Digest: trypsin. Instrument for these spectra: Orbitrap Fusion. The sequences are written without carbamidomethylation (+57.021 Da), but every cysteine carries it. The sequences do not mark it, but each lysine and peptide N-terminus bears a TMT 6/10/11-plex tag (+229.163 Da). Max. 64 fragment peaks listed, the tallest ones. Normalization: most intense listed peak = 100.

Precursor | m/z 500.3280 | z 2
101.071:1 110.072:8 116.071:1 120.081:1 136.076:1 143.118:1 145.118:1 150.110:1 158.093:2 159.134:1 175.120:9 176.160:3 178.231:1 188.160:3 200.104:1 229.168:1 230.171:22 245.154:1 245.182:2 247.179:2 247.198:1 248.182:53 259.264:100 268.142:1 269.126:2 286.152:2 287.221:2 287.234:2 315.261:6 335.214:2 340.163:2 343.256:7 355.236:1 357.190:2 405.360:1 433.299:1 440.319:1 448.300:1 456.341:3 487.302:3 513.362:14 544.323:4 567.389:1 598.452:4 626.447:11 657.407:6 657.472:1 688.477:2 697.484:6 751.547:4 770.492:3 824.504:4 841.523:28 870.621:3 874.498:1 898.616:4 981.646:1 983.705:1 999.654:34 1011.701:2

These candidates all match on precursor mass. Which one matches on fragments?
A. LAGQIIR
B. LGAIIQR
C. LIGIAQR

Candidate C.

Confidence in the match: 0.99
Matched peaks: 999.654 -> precursor; 230.171 -> tag ion; 513.362 -> b3; 626.447 -> b4; 175.120 -> y1; 343.256 -> b1; 657.407 -> y6; 697.484 -> b5; 315.261 -> a1; 544.323 -> y5; 598.452 -> a4; 456.341 -> b2; 487.302 -> y4; 286.152 -> y2-NH3; 357.190 -> y3-NH3; 158.093 -> y1-NH3; 101.071 -> immonium Q